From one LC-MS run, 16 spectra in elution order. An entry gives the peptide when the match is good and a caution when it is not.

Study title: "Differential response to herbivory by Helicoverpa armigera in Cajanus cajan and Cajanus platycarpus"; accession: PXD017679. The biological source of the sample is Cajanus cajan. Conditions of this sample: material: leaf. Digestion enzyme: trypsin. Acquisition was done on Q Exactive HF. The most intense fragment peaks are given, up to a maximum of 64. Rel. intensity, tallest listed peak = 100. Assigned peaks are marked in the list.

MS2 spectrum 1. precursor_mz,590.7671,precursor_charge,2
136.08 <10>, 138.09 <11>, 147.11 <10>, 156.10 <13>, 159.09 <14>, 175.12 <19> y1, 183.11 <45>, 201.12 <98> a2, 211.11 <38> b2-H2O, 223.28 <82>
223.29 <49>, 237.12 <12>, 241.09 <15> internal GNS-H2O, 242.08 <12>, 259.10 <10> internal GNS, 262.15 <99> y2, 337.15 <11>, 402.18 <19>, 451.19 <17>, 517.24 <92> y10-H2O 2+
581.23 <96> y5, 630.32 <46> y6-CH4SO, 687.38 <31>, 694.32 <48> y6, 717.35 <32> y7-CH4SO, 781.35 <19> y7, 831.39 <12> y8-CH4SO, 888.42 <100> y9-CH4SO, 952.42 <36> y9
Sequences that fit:
1. EVGNSLGM(ox)DSR, probability 0.98
Elemental formula: C45H77N15O20S
Share of listed intensity explained: 69%
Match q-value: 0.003
Observed mass: 1179.520 Da

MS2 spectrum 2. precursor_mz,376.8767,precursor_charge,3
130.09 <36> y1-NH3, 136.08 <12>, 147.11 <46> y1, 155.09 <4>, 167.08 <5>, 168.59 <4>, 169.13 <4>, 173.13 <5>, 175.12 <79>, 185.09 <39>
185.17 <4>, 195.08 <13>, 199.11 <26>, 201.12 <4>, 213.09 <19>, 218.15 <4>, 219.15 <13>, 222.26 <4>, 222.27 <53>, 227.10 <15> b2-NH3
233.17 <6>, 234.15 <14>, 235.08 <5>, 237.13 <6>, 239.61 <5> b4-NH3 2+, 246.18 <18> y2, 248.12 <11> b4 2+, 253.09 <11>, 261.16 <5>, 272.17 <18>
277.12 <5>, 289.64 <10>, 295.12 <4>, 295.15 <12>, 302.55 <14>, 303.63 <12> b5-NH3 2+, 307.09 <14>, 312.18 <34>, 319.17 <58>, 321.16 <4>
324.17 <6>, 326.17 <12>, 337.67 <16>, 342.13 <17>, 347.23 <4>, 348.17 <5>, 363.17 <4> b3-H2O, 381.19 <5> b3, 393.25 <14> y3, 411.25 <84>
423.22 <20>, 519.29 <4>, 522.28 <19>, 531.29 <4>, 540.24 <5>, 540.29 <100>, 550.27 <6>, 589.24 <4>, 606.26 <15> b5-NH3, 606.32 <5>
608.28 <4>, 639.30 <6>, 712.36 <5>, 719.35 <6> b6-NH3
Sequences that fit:
1. KDHNQLFVK, probability 0.75
2. something else, probability 0.25
Observed mass: 1127.608 Da

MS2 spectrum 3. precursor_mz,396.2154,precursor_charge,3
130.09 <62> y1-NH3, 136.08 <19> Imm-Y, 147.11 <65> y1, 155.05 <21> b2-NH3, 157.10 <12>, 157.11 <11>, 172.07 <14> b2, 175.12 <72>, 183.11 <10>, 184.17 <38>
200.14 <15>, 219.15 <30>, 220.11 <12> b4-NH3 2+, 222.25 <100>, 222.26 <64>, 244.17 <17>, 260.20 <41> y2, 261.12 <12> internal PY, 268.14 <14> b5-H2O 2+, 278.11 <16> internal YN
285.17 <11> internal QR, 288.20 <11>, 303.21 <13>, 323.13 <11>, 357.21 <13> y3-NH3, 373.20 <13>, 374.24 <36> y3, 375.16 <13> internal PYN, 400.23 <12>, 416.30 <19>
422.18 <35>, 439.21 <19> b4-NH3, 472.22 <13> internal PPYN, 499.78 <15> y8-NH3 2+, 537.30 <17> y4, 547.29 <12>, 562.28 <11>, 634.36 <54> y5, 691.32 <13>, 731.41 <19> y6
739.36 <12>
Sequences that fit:
1. GNQRPPYNLK, probability 0.99
Elemental formula: C52H83N17O15
Share of listed intensity explained: 48%
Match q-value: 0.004
Observed mass: 1185.624 Da

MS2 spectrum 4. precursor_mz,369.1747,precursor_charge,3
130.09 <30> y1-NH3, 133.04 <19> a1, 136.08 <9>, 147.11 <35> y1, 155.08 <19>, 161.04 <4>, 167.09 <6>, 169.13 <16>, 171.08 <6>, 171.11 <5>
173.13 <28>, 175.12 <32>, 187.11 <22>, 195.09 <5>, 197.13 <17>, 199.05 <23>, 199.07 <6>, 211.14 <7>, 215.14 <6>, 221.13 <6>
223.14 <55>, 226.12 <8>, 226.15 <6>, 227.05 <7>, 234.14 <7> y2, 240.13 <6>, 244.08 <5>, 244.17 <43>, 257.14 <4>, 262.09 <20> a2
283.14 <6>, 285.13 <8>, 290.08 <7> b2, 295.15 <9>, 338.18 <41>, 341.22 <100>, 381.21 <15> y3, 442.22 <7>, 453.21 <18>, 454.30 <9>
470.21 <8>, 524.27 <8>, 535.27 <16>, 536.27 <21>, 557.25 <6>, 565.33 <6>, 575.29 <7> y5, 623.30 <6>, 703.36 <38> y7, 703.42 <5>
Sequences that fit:
1. C(cam)ELGAGHFSK, probability 0.90
Elemental formula: C47H72N14O15S
Share of listed intensity explained: 22%
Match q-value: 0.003
Observed mass: 1104.502 Da

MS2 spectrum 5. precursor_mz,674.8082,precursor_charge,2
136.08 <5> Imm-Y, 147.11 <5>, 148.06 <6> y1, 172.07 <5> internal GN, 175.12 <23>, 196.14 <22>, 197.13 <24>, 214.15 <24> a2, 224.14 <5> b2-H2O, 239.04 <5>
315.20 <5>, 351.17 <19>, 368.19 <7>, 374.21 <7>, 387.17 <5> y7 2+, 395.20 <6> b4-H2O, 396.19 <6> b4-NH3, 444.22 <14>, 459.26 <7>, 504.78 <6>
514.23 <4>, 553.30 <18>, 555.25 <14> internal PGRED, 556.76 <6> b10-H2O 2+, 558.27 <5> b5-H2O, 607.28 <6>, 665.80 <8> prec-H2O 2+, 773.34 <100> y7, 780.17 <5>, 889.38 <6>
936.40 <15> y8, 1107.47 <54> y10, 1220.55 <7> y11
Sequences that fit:
1. QLGNYPGREDAE, probability 0.90
Elemental formula: C56H85N17O22
Share of listed intensity explained: 60%
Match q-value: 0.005
Observed mass: 1347.602 Da

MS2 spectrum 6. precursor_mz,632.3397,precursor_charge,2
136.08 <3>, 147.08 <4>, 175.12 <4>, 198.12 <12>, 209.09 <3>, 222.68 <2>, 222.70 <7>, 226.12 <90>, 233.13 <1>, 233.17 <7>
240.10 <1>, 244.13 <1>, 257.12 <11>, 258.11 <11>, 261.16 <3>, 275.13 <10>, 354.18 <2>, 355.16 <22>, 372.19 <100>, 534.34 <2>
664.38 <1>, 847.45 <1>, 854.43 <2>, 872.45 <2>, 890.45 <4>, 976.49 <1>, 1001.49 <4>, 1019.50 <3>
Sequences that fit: none found
Observed mass: 1262.665 Da

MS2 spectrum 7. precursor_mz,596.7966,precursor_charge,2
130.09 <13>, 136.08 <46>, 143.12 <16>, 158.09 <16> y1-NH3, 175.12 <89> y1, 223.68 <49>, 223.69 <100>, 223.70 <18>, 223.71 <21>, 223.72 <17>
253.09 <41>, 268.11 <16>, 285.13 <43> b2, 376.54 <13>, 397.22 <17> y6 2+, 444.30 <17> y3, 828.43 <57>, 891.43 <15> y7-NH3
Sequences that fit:
1. FHDFSDIRR, probability 0.80
2. something else, probability 0.20
Observed mass: 1191.579 Da

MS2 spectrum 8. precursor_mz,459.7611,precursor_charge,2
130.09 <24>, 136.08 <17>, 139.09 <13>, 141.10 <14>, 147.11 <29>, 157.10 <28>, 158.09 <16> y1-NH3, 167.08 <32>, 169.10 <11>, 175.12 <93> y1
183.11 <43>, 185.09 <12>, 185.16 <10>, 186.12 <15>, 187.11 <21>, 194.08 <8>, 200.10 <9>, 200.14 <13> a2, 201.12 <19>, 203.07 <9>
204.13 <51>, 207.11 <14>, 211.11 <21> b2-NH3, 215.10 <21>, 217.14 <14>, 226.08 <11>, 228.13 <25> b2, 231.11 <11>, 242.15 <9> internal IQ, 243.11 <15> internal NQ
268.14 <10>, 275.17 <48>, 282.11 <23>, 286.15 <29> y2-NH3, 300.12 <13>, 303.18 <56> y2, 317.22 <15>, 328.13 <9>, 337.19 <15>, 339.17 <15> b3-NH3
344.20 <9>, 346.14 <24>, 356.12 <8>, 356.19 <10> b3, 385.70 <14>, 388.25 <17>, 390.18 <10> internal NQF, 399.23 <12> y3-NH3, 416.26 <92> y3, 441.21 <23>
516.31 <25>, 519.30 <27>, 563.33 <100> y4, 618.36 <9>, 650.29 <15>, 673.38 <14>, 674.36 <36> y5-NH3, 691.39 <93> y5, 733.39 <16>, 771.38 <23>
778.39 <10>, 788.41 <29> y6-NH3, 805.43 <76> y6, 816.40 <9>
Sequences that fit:
1. LNQFIQR, probability 0.98
Elemental formula: C41H67N13O11
Share of listed intensity explained: 48%
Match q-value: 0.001
Observed mass: 917.508 Da

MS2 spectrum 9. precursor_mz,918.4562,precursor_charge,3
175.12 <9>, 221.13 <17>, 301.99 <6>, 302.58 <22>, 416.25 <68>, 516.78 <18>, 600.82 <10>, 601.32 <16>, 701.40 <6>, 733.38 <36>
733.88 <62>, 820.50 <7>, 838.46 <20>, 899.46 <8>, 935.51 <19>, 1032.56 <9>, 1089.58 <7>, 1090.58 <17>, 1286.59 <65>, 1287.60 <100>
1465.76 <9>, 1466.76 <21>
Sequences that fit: no reliable match
Observed mass: 2752.347 Da

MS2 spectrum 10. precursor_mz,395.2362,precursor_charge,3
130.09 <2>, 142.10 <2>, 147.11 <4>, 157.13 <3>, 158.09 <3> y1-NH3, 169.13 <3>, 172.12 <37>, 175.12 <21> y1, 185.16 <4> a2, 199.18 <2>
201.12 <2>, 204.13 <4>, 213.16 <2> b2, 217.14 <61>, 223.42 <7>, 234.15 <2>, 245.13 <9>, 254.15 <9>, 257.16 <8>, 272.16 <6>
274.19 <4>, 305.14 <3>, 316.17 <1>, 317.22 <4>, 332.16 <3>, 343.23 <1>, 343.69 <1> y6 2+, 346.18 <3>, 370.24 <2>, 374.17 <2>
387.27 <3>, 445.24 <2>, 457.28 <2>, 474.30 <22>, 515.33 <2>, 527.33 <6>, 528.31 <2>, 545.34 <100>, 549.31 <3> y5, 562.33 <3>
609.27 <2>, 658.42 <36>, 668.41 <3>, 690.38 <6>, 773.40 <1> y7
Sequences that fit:
1. VIVVSHGGFIR, probability 0.80
2. something else, probability 0.20
Observed mass: 1182.687 Da

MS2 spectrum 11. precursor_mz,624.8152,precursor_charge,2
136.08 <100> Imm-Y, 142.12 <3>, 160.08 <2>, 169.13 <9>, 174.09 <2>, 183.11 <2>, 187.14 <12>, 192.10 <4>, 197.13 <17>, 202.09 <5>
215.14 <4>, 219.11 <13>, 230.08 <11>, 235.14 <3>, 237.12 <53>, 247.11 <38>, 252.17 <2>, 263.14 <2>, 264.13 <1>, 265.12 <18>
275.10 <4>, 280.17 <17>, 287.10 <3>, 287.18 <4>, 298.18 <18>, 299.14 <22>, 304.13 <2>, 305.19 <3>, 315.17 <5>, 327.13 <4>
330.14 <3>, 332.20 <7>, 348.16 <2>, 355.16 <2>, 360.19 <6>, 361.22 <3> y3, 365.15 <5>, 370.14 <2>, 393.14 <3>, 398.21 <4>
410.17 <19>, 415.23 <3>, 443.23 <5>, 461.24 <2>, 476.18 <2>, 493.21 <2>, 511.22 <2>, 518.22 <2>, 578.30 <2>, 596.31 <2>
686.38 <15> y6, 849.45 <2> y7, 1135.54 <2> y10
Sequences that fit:
1. LGDNYPIDSVR, probability 0.55
2. something else, probability 0.45
Observed mass: 1247.616 Da

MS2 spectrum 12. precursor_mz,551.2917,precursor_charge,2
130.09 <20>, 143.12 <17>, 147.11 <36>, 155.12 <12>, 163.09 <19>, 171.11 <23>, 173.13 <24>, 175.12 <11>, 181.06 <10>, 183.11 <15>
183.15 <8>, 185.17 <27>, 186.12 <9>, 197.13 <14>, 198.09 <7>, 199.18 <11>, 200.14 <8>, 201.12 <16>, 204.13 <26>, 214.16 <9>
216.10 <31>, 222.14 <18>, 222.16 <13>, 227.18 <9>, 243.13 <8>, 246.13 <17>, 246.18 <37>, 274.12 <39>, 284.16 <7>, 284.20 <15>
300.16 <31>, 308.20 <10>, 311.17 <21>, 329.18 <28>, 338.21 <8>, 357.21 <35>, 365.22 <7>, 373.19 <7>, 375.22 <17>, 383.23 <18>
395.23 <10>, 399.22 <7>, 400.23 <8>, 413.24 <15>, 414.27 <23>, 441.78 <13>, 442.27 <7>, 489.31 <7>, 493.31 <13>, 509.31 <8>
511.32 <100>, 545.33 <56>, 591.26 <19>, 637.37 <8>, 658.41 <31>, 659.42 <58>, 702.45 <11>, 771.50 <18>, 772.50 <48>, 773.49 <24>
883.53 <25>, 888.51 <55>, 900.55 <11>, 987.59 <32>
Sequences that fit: unidentified
Observed mass: 1100.569 Da
Several fragments fit a peptide of similar m/z: LSQLLGIEVK, 2+, precursor 550.34. Ions: y1 147.11, b2 201.12, y2 246.18, b3 329.18, y3 375.22, b4 442.27, y5 545.33, y6 658.41, y7 771.50

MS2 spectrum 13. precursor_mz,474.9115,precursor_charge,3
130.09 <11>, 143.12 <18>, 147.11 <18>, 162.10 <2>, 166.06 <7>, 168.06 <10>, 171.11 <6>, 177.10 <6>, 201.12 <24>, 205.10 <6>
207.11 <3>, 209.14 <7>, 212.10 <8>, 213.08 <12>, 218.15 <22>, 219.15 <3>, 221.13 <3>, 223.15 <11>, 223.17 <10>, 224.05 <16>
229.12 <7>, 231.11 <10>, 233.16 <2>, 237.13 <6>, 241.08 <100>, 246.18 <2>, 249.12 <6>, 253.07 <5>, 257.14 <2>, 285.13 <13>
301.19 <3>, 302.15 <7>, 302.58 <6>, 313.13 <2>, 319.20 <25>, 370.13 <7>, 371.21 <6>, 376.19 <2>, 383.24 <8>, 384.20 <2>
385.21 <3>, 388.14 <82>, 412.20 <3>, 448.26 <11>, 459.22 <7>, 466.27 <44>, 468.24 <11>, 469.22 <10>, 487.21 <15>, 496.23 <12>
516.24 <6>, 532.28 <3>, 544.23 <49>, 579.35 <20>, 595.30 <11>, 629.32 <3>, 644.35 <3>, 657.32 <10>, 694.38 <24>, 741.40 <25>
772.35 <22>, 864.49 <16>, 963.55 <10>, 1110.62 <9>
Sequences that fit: unidentified
Observed mass: 1421.713 Da

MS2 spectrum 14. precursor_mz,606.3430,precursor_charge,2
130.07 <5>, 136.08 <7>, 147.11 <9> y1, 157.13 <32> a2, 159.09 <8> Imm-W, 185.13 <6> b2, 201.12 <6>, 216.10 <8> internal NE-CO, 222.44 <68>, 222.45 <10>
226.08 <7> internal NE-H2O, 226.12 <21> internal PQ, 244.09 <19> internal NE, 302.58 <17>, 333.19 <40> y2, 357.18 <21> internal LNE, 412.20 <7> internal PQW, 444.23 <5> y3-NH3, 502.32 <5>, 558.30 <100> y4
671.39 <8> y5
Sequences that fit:
1. ALNELIPQWK, probability 0.90
Elemental formula: C57H90N14O15
Share of listed intensity explained: 71%
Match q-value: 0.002
Observed mass: 1210.671 Da

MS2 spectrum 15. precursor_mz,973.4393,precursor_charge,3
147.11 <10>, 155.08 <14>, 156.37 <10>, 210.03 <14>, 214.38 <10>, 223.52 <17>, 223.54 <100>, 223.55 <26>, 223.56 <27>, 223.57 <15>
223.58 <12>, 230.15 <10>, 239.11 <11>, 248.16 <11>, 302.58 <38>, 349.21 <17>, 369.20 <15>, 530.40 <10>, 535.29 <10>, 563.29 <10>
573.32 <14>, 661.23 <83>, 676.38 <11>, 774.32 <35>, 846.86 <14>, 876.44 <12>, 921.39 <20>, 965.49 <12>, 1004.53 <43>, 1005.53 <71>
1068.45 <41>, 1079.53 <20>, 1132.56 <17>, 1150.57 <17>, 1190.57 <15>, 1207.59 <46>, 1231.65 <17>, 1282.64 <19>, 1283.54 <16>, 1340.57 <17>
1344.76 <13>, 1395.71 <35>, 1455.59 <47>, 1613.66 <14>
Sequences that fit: no reliable match
Observed mass: 2917.296 Da

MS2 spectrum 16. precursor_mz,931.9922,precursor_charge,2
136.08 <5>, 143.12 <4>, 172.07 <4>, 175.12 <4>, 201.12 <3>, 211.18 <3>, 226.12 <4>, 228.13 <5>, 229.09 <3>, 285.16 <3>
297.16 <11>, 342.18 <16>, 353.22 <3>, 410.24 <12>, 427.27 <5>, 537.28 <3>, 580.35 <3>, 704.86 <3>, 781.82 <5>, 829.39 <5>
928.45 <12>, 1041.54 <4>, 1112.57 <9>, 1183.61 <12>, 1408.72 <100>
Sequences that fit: no peptide assigned
Observed mass: 1861.970 Da